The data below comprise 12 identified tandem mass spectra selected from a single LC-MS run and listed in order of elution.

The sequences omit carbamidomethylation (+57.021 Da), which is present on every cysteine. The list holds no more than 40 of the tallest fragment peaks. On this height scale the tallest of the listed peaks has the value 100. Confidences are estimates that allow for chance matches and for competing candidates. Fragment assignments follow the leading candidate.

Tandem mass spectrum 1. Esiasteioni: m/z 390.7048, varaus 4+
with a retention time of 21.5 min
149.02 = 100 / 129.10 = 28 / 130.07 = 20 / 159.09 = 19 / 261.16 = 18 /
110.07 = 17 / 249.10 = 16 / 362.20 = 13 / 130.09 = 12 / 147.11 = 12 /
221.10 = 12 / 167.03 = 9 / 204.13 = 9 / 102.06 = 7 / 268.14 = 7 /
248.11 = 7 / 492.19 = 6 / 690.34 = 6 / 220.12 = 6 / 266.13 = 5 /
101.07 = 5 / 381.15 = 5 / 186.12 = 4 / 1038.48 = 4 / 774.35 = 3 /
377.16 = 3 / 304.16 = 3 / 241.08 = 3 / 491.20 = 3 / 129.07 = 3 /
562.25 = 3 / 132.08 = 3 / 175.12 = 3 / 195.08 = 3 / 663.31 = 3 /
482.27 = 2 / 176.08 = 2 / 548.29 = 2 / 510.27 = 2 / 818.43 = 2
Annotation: {"175.12": "y1", "304.16": "y2", "562.25": "y4", "690.34": "y5", "818.43": "y6", "102.06": "Imm-E"}
Putative IDs:
1) IEEEQLKKEEER - high, 90%
Molecular formula: C65H110N18O26

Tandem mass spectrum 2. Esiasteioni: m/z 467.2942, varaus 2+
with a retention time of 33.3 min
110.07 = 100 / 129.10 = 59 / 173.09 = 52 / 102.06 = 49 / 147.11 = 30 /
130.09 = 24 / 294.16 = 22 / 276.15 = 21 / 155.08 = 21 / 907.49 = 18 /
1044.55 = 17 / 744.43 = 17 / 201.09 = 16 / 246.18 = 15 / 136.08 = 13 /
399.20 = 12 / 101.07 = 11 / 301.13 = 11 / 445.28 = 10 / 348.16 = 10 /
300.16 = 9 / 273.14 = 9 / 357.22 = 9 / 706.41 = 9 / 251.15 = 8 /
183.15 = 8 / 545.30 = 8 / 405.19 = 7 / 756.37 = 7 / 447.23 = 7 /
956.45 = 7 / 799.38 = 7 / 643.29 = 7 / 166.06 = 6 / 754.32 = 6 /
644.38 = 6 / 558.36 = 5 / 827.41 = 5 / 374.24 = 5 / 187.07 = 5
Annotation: {"147.11": "y1", "706.41": "y6", "129.10": "y1-H2O", "130.09": "y1-NH3", "102.06": "Imm-E"}
Putative IDs:
1) KVFAEVLK - high, 90%
Molecular formula: C45H76N10O11; From protein: Tetratricopeptide repeat protein (FUT82_15070, A0A0B7GWD4)
Probable co-eluting peptide: AEGVHYGELAQVK/3 at m/z 467.58, with b2 201.09, y2 246.18, y3 374.24, y4 445.28, y5 558.36, y8 907.49, b9 956.45, y9 1044.55

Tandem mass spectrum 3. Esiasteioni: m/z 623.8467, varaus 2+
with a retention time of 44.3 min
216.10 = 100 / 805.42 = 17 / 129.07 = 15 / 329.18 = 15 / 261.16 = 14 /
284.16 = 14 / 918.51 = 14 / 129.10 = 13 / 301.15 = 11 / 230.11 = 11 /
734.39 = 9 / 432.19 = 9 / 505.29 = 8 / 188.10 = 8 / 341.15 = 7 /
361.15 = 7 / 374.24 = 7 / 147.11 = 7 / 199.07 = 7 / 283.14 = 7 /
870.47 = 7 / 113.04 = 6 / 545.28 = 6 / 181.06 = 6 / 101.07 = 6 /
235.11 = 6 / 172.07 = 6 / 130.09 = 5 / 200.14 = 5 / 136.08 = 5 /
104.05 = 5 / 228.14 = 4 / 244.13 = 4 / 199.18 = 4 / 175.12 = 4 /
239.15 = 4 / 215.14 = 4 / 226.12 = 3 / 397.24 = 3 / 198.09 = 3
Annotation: {"147.11": "y1", "261.16": "y2", "374.24": "y3", "505.29": "y4", "734.39": "y6", "805.42": "y7", "918.51": "y8", "216.10": "b2", "329.18": "b3", "129.10": "y1-H2O", "130.09": "y1-NH3", "244.13": "y2-NH3", "198.09": "b2-H2O", "199.07": "b2-NH3", "188.10": "a2", "200.14": "internal NI-CO", "228.14": "internal NI", "230.11": "internal TQ", "283.14": "internal ATQ-H2O", "301.15": "internal ATQ", "361.15": "internal TQM", "432.19": "internal ATQM", "101.07": "Imm-Q", "104.05": "Imm-M"}
Putative IDs:
1) TNILATQMINK - very high, 99%
Molecular formula: C53H95N15O17S; From protein: Sugar ABC transporter permease (FUT82_05775, A0AAE6M7L3)

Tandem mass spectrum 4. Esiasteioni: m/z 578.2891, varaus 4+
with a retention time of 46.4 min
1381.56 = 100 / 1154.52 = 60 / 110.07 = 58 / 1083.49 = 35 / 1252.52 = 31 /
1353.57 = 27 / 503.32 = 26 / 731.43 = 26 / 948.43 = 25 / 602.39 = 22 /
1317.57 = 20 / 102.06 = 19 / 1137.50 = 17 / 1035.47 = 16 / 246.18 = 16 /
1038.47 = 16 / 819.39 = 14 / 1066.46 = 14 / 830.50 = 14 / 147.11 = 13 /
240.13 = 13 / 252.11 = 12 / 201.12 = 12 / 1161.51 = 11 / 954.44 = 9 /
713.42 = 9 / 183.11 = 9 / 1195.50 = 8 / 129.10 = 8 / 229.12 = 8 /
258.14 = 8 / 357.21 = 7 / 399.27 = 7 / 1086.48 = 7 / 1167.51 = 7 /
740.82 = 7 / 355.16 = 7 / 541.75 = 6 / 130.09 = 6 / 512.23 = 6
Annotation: {"147.11": "y1", "246.18": "y2", "503.32": "y5", "602.39": "y6", "731.43": "y7", "830.50": "y8", "252.11": "b2", "512.23": "b4", "819.39": "b7", "948.43": "b8", "1035.47": "b9", "1195.50": "b10", "1252.52": "b11", "1381.56": "b12", "740.82": "b13++", "129.10": "y1-H2O", "130.09": "y1-NH3", "713.42": "y7-H2O", "357.21": "y7-H2O++", "1317.57": "b12-CH4SO", "1167.51": "a10", "1353.57": "a12", "183.11": "internal SL-H2O", "201.12": "internal SL", "229.12": "internal EV", "240.13": "internal GSL-H2O", "258.14": "internal GSL", "102.06": "Imm-E", "110.07": "Imm-H"}
Putative IDs:
1) HNM[+15.9949]ILGHESCGEVVEVGSLVK - very high, 99%
Molecular formula: C97H160N28O33S2; From protein: NAD(P)-dependent alcohol dehydrogenase (adh, A0A0B7H1Q9)

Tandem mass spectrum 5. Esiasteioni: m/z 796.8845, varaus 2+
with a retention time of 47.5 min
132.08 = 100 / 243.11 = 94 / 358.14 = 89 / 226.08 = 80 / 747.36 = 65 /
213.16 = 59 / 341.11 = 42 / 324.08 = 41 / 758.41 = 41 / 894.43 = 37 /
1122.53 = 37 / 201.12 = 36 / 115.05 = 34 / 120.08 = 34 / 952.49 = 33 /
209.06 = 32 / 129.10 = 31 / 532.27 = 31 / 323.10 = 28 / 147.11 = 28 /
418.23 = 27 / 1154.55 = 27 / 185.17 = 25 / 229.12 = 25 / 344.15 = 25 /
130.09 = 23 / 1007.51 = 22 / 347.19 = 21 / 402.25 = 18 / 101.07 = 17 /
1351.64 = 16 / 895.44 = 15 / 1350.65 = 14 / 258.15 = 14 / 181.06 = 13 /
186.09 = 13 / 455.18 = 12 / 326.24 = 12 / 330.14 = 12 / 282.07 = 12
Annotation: {"147.11": "y1", "347.19": "y3", "418.23": "y4", "532.27": "y5", "747.36": "y7", "894.43": "y8", "1007.51": "y9", "1122.53": "y10", "1350.65": "y12", "243.11": "b2", "358.14": "b3", "129.10": "y1-H2O", "130.09": "y1-NH3", "258.15": "y2-H2O", "226.08": "b2-NH3", "341.11": "b3-NH3", "330.14": "a3", "186.09": "internal NA", "201.12": "internal DI-CO", "229.12": "internal DI", "344.15": "internal DID", "101.07": "Imm-Q", "120.08": "Imm-F", "1351.64": "y12 13C"}
Putative IDs:
1) NQDIDLFSQNAAEK - very high, 99%
Molecular formula: C67H105N19O26; From protein: Modification methylase EcoRI (ecoRIM, A0A0B7GPN7)
Probable co-eluting peptide: VLIISDGHGAIDNLR/2 at m/z 796.94, with b2 213.16, b3 326.24, y3 402.25, y7 758.41, y9 952.49, y11 1154.55

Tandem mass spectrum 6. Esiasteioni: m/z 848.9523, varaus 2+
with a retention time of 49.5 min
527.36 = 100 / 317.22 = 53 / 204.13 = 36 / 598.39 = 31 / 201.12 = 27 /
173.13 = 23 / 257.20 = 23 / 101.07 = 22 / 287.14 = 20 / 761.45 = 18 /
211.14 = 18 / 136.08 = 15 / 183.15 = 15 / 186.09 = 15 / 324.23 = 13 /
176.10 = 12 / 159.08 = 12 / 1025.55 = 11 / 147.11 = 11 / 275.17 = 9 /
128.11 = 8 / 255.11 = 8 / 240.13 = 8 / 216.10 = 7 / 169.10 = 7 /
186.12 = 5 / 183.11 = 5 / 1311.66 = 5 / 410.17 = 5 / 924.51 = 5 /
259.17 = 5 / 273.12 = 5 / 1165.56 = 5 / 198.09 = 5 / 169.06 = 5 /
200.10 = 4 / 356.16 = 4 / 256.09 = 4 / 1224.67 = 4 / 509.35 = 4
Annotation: {"147.11": "y1", "204.13": "y2", "317.22": "y3", "527.36": "y5", "598.39": "y6", "761.45": "y7", "924.51": "y8", "1224.67": "y11", "201.12": "b2", "186.12": "y2-H2O", "183.11": "b2-H2O", "240.13": "b3-H2O", "173.13": "a2", "159.08": "internal TG", "169.10": "internal AP", "183.15": "internal PI-CO", "186.09": "internal GQ", "198.09": "internal QS-H2O", "200.10": "internal AQ", "211.14": "internal PI", "216.10": "internal QS", "255.11": "internal GQS-H2O", "273.12": "internal GQS", "287.14": "internal TGQ", "324.23": "internal PIL", "101.07": "Imm-Q", "136.08": "Imm-Y"}
Putative IDs:
1) VTGQSAQTYYAPILGK - very high, 99%
Molecular formula: C77H121N19O24; From protein: Chaperone protein ClpB (clpB, A0AAE6ITN5)

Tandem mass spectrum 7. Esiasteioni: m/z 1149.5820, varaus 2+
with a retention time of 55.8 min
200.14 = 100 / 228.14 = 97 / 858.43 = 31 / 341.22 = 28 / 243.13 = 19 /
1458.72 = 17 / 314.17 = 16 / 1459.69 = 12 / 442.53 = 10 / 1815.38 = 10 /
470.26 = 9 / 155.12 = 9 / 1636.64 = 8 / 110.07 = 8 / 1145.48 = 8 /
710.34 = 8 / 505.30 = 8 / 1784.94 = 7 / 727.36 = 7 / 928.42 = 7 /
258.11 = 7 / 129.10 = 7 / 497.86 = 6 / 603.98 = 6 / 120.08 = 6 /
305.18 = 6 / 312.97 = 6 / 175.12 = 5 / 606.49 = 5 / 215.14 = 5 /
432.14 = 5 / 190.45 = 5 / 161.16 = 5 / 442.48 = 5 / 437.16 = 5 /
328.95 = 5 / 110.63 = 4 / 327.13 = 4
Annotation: {"305.18": "y3", "505.30": "y5", "858.43": "y8", "1458.72": "y14", "228.14": "b2", "341.22": "b3", "470.26": "b4", "727.36": "b7", "129.10": "y1-H2O", "710.34": "b7-NH3", "200.14": "a2", "215.14": "internal LE-CO", "243.13": "internal LE", "258.11": "internal AEG", "314.17": "internal LEA", "110.07": "Imm-H"}
Putative IDs:
1) NILEAEGISGIEVDHTDLSSAK - high, 90%
Molecular formula: C97H160N26O38; From protein: PTS sugar transporter subunit IIB (FUT82_14165, A0A0B7GV45)

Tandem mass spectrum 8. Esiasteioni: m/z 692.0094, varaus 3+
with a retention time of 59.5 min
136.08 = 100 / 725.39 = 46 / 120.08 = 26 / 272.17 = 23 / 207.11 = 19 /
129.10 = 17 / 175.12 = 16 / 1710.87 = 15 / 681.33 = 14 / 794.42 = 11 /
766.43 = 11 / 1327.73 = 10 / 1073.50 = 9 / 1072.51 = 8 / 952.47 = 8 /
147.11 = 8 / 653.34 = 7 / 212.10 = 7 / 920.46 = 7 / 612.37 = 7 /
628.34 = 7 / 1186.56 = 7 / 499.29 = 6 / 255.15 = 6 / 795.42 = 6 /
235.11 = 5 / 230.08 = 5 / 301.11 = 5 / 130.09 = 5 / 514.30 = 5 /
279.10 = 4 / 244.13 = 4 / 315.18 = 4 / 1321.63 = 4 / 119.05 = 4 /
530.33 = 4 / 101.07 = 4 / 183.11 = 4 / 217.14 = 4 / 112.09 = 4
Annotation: {"175.12": "y1", "272.17": "y2", "514.30": "y4", "628.34": "y5", "725.39": "y6", "681.33": "b5", "794.42": "b6", "1072.51": "b8", "1186.56": "b9", "255.15": "y2-NH3", "653.34": "a5", "766.43": "a6", "212.10": "internal PN", "230.08": "internal DN", "279.10": "internal YD", "112.09": "Imm-R-NH3", "120.08": "Imm-F", "136.08": "Imm-Y"}
Putative IDs:
1) RTEFFLYDNYPNLEPR - very high, 99%
Molecular formula: C96H136N24O28; From protein: Aspartate--ammonia ligase (asnA, A0AAE6IU00)

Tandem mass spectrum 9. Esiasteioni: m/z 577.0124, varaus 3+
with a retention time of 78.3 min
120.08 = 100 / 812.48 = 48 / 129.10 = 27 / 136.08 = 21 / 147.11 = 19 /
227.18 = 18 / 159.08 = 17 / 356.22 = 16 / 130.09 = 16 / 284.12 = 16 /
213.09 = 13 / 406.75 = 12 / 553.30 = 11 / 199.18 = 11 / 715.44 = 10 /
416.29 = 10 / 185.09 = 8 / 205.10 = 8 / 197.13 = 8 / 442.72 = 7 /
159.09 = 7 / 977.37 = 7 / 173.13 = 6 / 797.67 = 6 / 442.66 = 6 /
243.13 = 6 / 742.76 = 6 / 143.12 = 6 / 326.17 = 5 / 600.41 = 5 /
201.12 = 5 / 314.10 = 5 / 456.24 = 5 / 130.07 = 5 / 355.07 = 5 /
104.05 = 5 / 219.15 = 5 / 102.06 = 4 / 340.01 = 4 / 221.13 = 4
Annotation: {"147.11": "y1", "416.29": "y4", "600.41": "y6", "715.44": "y7", "812.48": "y8", "406.75": "y8++", "227.18": "b2", "356.22": "b3", "129.10": "y1-H2O", "130.09": "y1-NH3", "199.18": "a2", "173.13": "internal TV-CO", "185.09": "internal PD-CO", "197.13": "internal VP", "201.12": "internal TV", "213.09": "internal PD", "243.13": "internal LE", "284.12": "internal PDA", "553.30": "internal PDAIGV", "102.06": "Imm-E", "120.08": "Imm-F"}
Putative IDs:
1) ILEITFTVPDAIGVLK - high, 90%
Molecular formula: C82H137N17O23; From protein: 2-dehydro-3-deoxyphosphogluconate aldolase/4-hydroxy-2-oxoglutarate aldolase (eda, A0A0B7GWT3)

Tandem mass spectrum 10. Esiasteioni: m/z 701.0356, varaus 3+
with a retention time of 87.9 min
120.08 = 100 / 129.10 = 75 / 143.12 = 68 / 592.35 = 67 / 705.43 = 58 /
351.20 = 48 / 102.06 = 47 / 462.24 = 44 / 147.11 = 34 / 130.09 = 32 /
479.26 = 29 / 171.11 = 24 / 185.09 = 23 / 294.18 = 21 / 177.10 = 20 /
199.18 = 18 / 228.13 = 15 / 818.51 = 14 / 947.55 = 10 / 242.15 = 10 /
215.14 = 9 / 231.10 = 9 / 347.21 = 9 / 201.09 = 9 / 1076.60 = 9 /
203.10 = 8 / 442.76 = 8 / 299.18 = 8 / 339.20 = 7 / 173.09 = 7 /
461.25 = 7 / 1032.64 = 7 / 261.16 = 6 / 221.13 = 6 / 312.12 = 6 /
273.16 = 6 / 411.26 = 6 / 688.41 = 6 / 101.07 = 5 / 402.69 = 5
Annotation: {"147.11": "y1", "294.18": "y2", "351.20": "y3", "479.26": "y4", "592.35": "y5", "705.43": "y6", "818.51": "y7", "947.55": "y8", "1076.60": "y9", "171.11": "b2", "228.13": "b3", "129.10": "y1-H2O", "130.09": "y1-NH3", "461.25": "y4-H2O", "462.24": "y4-NH3", "688.41": "y6-NH3", "143.12": "a2", "173.09": "internal EA-CO", "185.09": "internal TT-H2O", "201.09": "internal EA", "203.10": "internal TT", "231.10": "internal TE", "242.15": "internal LQ", "101.07": "Imm-Q", "102.06": "Imm-E", "120.08": "Imm-F"}
Putative IDs:
1) GLGFFTTTEAEEILLQGFK - very high, 99%
Molecular formula: C98H149N21O30

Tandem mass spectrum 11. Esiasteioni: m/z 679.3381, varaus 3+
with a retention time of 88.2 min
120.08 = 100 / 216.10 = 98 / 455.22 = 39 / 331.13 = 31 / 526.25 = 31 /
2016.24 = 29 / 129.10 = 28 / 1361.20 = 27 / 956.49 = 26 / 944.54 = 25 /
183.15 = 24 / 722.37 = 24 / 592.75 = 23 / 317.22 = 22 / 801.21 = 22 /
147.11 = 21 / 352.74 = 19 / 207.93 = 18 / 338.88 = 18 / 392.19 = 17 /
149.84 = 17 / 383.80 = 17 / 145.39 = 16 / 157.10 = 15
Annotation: {"147.11": "y1", "317.22": "y3", "722.37": "y6", "216.10": "b2", "331.13": "b3", "129.10": "y1-H2O", "455.22": "internal PLED", "526.25": "internal PLEDA", "120.08": "Imm-F"}
Putative IDs:
1) NTDIPLEDALTMFEEGIK - high, 90%
Molecular formula: C89H142N20O32S; From protein: Exodeoxyribonuclease 7 small subunit (xseB, A0A0B7GUZ3)

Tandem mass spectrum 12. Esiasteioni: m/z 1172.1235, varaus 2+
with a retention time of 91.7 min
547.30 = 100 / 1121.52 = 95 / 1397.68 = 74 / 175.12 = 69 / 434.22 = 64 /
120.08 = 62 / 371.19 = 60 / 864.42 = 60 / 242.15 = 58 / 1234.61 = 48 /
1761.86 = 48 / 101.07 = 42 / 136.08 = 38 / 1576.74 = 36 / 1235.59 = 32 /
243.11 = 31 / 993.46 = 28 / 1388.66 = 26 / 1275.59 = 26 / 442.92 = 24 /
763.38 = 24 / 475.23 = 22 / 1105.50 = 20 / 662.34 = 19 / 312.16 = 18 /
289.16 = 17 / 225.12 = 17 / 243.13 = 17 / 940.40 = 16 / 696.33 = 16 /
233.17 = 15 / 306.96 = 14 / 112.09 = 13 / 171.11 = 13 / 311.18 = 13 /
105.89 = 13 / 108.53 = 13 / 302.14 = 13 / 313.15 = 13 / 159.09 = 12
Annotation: {"175.12": "y1", "289.16": "y2", "475.23": "y4", "1275.59": "y11", "1388.66": "y12", "1576.74": "y14", "243.13": "b2", "371.19": "b3", "225.12": "b2-H2O", "101.07": "Imm-Q", "112.09": "Imm-R-NH3"}
Putative IDs:
1) ELQLVALSTIADLMELQGENR - high, 90%
Molecular formula: C100H171N27O35S; From protein: Single-stranded-DNA-specific exonuclease RecJ (recJ, A0A0B7GSF0)

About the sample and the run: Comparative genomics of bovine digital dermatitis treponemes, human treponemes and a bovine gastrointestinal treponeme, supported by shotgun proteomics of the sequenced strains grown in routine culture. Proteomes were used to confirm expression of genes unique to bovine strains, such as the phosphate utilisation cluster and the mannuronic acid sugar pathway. Sample conditions: material: cell pellet. Digestion enzyme: trypsin. The mass spectrometer was Q Exactive.